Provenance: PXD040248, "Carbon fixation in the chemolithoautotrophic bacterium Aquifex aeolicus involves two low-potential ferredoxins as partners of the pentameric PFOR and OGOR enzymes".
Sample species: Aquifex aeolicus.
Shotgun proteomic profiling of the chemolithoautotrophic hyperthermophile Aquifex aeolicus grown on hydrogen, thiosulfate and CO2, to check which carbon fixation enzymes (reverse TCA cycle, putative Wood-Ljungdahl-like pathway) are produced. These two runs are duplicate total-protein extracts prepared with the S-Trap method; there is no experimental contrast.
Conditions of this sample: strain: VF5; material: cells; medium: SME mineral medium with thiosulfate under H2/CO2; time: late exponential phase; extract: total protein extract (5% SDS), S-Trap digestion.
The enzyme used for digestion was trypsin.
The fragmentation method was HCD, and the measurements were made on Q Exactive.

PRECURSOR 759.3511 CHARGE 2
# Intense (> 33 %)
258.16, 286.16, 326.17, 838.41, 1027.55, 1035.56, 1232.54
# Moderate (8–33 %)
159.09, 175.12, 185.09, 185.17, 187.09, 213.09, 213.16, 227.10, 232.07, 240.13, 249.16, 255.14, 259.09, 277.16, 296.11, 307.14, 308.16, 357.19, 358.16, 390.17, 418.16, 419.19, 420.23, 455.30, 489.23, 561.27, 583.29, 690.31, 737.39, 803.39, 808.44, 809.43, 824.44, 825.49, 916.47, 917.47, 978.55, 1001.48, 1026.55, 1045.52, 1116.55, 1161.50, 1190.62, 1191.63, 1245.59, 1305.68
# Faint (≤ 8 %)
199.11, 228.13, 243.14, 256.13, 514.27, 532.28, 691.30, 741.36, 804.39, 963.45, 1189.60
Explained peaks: y2 at 307.14; y3 at 420.23; y4 at 583.29; y6 at 741.36; y7 at 838.41; y8 at 1001.48; y9 at 1161.50; y10 at 1232.54; b2 at 286.16; b3 at 357.19; a2 at 258.16; internal PSA at 256.13; internal WAC(+57.02) at 418.16; internal YPSA at 419.19; internal PSAYL at 532.28; W immonium at 159.09
Rank 1: VWAC(+57.02)YPSAYLC(+57.02)K
Probability correct: 0.99
Matched intensity: 38%
Bonds covered: 8 of 11
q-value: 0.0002
Protein: Universal stress protein Aq_178 (aq_178, O66565)
Position in protein: 111-122
Taxon: Aquifex aeolicus
Stretches of unproven order: V1-W2, S7-A8, C11-K12